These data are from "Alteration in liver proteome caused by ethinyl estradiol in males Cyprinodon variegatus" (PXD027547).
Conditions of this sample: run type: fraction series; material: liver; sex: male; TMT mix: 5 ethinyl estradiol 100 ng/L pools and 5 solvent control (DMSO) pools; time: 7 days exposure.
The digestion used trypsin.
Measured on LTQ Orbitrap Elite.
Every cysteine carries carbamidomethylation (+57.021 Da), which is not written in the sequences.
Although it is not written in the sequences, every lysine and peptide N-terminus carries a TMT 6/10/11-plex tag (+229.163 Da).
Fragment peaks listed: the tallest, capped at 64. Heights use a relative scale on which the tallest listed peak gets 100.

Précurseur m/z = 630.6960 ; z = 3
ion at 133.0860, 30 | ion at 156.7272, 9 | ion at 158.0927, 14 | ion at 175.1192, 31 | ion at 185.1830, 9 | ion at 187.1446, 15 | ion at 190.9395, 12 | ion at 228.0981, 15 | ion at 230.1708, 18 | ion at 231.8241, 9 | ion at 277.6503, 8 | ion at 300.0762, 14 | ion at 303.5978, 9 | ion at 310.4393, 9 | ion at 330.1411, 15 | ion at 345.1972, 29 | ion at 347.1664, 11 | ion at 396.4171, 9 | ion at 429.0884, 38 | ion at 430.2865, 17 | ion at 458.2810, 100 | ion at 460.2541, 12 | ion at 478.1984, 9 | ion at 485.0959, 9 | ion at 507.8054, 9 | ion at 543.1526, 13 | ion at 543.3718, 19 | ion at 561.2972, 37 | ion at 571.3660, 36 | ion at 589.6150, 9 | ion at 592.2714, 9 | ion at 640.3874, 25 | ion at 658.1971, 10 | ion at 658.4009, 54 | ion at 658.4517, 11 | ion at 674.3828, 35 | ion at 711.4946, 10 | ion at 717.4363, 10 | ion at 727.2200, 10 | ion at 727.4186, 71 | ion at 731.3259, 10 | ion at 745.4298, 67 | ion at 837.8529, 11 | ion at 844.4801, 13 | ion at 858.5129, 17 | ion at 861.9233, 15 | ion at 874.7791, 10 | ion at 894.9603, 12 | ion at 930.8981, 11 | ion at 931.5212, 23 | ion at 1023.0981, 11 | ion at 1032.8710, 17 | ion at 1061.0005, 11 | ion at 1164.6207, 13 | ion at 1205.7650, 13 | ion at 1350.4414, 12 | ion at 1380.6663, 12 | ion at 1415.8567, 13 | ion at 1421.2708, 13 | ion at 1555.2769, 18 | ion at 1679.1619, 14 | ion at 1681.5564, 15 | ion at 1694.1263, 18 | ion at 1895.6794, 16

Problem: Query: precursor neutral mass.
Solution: That works out to 1889.066 Da: (m/z − 1.00728) × 3.

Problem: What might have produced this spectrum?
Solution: DLISSLTSGLLTIGDR
Certainty: high
Alternative assignments: none close

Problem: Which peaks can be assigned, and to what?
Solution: 158.0927 (y1-NH3), 175.1192 (y1), 230.1708 (whole tag), 330.1411 (y3-NH3), 345.1972 (b1), 347.1664 (y3), 430.2865 (a2), 458.2810 (b2), 460.2541 (y4), 543.3718 (a3), 561.2972 (y5), 571.3660 (b3), 640.3874 (b4-H2O), 658.4009 (b4), 674.3828 (y6), 717.4363 (a5), 727.4186 (b5-H2O), 745.4298 (b5), 858.5129 (b6), 931.5212 (y9)

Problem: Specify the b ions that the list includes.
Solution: b1, b2, b3, b4, b5 and b6.

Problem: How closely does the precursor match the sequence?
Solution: Using the theoretical m/z of 630.6964, one obtains an error of -0.6 ppm.

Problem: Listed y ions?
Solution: y1, y3, y4, y5, y6 and y9.

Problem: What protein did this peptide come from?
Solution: ATP-citrate synthase (A0A3Q2CBX8), residues 920 to 935; it is shared, with other genes numbering 1.